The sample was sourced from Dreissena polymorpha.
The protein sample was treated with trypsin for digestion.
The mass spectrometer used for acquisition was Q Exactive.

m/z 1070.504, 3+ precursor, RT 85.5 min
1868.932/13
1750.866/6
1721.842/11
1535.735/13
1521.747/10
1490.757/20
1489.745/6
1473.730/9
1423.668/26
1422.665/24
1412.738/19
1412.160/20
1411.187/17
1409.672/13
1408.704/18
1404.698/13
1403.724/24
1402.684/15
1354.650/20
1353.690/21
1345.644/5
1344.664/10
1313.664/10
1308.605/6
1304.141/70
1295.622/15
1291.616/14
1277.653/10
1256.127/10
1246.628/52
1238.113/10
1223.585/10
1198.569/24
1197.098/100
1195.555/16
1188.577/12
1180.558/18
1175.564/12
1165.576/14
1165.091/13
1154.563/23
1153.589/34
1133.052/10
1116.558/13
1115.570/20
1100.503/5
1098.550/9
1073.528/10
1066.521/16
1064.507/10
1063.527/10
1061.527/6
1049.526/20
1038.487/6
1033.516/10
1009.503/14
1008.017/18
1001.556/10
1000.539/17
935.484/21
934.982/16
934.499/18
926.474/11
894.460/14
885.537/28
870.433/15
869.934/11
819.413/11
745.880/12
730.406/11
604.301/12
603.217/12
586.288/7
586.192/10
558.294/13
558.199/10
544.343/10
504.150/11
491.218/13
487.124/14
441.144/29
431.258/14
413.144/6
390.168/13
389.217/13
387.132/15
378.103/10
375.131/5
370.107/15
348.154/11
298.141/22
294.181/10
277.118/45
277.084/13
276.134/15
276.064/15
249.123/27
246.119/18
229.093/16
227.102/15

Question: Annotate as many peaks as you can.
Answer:
885.537	y7
1000.539	y8 +D
1115.570	y9 +D
558.294	y9++
1490.757	y12 +FLD
745.880	y12++
819.413	y13++ +F
869.934	y14++ +T
926.474	y15++ +L
1008.017	y16++ +Y
1153.589	y18++ +YQ
1197.098	y19++ +S
1246.628	y20++ +V
1304.141	y21++ +D
1353.690	y22++ +V
1411.187	y23++ +D
229.093	b3 +GGN
504.150	b5 +C[+57.0215]D
603.217	b6 +V
1098.550	y9-NH3
1473.730	y12-NH3
1721.842	y14-NH3
1063.527	y17-NH3++
1188.577	y19-NH3++
1238.113	y20-NH3++
1295.622	y21-NH3++
1344.664	y22-H2O++
1402.684	y23-NH3++
487.124	b5-NH3
586.192	b6-NH3
1064.507	parent-H2O+++
375.131	internal C[+57.0215]DV
870.433	y14++ iso1

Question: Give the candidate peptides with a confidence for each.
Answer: GGNC[+57.0215]DVDVSYQYLTFFLDDDERLAQIR, secure

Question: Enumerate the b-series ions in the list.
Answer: b3, b5 and b6.

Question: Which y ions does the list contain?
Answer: y7, y8, y9, y12, y13, y14, y15, y16, y18, y19, y20, y21, y22 and y23.

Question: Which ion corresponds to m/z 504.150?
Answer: Ion: b5. m/z: 504.150. Corresponds to the first 5 residues (GGNCD), charge 1+.